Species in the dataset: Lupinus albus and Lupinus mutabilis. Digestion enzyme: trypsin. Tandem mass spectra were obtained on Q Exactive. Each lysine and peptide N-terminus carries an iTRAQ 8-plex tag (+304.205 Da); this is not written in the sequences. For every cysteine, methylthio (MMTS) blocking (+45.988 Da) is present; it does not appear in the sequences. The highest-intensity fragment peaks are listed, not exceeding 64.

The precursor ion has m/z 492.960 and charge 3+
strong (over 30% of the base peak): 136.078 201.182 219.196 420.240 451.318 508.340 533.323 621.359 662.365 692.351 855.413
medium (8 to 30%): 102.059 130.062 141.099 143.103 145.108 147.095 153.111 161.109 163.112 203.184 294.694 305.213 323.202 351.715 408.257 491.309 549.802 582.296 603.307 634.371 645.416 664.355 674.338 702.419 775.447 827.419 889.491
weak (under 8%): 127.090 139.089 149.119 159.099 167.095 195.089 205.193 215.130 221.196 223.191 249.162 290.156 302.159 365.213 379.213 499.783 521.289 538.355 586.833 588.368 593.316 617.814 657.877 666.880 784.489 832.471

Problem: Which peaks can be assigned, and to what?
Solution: 294.694 [y2++], 305.213 [whole tag], 323.202 [y3++], 351.715 [y4++], 408.257 [y5++], 420.240 [b1], 451.318 [y1], 533.323 [b2], 634.371 [a3], 662.365 [b3], 702.419 [y4], 775.447 [b4], 832.471 [b5], 889.491 [b6]

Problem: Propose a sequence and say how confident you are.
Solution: DIEIGGHK
Chance of being right: 99%
Alternatives: none in contention

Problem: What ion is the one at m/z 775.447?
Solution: At m/z 775.447: b4, corresponding to the first 4 residues (DIEI), charge 1+.